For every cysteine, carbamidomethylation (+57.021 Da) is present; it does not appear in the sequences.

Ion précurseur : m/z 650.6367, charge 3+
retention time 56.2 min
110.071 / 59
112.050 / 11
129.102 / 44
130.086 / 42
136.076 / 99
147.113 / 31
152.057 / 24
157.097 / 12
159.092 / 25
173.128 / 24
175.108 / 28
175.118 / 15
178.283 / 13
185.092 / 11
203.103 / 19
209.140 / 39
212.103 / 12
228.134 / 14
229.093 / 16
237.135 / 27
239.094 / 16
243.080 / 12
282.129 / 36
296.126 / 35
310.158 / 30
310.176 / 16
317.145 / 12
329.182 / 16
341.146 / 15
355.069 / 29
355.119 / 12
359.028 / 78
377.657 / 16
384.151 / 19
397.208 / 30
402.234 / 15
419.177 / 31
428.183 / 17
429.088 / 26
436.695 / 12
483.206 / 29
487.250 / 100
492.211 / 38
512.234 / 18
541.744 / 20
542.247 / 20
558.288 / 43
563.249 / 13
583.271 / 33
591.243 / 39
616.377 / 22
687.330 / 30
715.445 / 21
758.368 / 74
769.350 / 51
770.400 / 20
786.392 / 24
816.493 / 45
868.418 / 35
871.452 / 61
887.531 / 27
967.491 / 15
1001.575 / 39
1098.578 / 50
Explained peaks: 147.113 = y1; 310.176 = y2; 397.208 = y3; 512.234 = y4; 583.271 = y5; 769.350 = y6; 868.418 = y7; 967.491 = y8; 237.135 = b2; 591.243 = b5; 296.126 = b5++; 377.657 = b6++; 428.183 = b7++; 492.211 = b8++; 541.744 = b9++; 129.102 = y1-H2O; 130.086 = y1-NH3; 419.177 = b7-H2O++; 483.206 = b8-H2O++; 209.140 = a2; 563.249 = a5; 329.182 = int. TQV; 355.119 = int. CGH; 110.071 = immonium H; 136.076 = immonium Y; 159.092 = immonium W; 542.247 = b9++ isotope
Rank 1: HVCGHYTQVVWADSYK
How sure: almost certain
Calculated monoisotopic mass: 1948.8890 Da
Precursor mass error: -0.4 ppm
Matched intensity: 45%
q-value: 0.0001
Protein match: Glioma pathogenesis-related protein 1 (Glipr1, Q9CWG1)
Residues: 131-146
Observed mass: 1948.888 Da
Order not shown by the fragments: H1-V2, C3-H5

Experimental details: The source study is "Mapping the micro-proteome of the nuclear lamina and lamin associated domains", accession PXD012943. Species sampled: Mus musculus. Protein digestion was performed with trypsin. Instrument: LTQ Orbitrap (fragmentation by HCD).